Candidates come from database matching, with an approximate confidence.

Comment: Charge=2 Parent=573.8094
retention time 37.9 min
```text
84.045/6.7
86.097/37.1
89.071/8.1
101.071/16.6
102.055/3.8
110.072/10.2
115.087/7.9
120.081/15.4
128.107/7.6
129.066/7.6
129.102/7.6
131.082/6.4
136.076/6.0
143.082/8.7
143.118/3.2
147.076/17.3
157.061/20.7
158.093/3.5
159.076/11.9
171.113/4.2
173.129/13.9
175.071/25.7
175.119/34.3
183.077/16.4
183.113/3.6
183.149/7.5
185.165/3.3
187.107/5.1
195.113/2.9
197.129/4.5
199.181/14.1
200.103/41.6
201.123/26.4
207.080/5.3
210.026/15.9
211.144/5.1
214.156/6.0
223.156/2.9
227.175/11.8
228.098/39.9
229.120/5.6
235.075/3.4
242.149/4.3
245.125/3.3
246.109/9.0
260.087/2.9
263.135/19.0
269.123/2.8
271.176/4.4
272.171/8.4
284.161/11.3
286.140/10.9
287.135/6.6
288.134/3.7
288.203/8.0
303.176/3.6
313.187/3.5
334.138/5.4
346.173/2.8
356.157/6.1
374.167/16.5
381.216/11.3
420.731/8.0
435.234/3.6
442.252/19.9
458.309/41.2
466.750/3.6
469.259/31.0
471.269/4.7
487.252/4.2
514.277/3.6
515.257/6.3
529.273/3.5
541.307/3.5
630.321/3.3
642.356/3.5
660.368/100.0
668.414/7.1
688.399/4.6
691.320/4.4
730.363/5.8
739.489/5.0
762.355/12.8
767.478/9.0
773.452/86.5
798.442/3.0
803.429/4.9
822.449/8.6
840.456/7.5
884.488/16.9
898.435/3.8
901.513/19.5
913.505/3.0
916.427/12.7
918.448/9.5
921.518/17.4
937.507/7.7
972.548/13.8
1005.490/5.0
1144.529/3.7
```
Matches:
#1 SSAQLSDGLLR (confidence 99%)
Modified residues: none
Molecular formula: C47H83N15O18
Calculated monoisotopic mass: 1145.6041 Da
Mass error: +0.2 ppm
Matched intensity: 60%
Cleavages seen: 7 of 10
Taxon: Frankia alni
Neutral mass: 1145.604 Da
Order taken from the database: S6-D7, G8-L9
Fragment ions:
175.12  y1
288.20  y2
458.31  y4
660.37  y6
773.45  y7
901.51  y8
972.55  y9
175.07  b2
246.11  b3
374.17  b4
487.25  b5
158.09  y1-NH3
271.18  y2-NH3
642.36  y6-H2O
884.49  y8-NH3
442.25  y8-H2O++
157.06  b2-H2O
228.10  b3-H2O
356.16  b4-H2O
147.08  a2
346.17  a4
131.08  int SA-CO
143.12  int GL-CO
159.08  int SA
171.11  int GL
173.13  int LS-CO
183.11  int LS-H2O
200.10  int AQ
201.12  int LS
214.16  int QL-CO
242.15  int QL
260.09  int SDG
269.12  int SAQ-H2O
286.14  int DGL
287.14  int SAQ
313.19  int AQL
84.05  imm(Q-NH3)
86.10  imm(L/I)
101.07  imm(Q)
Probably co-isolated: ILVADRVPPPA, 2+, precursor 574.35. Ions: y2 187.11, b2 227.18, y3 284.16, y4 381.22, b7 767.48, y8 822.45, y9 921.52

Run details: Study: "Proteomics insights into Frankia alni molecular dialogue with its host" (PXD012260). In terms of species, the sample is from Frankia alni ACN14a. Recorded for this sample: strain: ACN14a. Digestion was done with trypsin. Acquisition was done on Q Exactive.